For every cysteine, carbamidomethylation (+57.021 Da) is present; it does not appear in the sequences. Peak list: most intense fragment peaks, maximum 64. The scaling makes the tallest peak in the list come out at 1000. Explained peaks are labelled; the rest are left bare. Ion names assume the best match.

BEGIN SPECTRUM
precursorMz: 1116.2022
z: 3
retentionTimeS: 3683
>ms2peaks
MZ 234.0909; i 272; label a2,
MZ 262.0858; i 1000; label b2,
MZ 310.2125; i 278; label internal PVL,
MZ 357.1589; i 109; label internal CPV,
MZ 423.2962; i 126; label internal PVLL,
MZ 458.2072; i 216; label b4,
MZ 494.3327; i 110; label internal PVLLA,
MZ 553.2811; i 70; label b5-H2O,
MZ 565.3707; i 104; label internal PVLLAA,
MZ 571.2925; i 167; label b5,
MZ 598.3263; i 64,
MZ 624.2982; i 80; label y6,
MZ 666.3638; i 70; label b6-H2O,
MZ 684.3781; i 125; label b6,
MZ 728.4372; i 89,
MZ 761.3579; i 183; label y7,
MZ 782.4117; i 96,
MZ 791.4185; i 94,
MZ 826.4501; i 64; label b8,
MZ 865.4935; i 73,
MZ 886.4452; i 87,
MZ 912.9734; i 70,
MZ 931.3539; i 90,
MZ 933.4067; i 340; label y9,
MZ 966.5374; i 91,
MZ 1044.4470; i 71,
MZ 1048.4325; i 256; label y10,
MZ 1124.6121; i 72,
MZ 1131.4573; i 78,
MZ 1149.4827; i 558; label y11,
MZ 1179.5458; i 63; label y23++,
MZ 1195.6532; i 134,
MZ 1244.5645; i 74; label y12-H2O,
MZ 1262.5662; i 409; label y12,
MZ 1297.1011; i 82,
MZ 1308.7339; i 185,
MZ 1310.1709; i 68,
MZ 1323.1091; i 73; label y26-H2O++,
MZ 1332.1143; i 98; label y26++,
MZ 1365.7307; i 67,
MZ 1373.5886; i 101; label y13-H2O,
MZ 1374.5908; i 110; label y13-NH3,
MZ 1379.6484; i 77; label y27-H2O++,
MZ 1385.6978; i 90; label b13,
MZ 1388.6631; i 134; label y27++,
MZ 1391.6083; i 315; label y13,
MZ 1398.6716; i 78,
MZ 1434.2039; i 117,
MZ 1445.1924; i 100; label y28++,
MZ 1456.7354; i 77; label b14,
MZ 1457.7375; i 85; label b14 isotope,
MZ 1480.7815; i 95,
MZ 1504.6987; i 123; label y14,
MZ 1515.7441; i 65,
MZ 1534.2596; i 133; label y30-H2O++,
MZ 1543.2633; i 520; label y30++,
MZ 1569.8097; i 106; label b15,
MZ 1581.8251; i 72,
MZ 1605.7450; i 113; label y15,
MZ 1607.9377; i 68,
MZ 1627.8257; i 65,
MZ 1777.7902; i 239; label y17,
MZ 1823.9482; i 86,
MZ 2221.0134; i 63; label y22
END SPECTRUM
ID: TCPVLLAAYHTGTAIGDTLELTDGDHYGNASI 99%
Formula: C145H224N38O51S; Explained intensity: 77%; Organism: Synechocystis sp.; Measured neutral mass: 3345.585 Da; Order not shown by the fragments: T1-C2, P3-V4, T11-T13, G16-D17, G24-D25, Y27-I32

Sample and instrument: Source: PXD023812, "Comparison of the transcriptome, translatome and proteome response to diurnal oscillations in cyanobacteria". Biological source: Synechocystis sp. PCC 6803 substr. GT-I. The sample: strain: PCC 6803 substrain GT-I; material: cells; medium: BG-11; setting: turbidostat photobioreactor, artificial day-night light regime, 7% CO2. The proteins underwent trypsin digestion. Fragmentation by HCD; spectra measured on Q Exactive HF.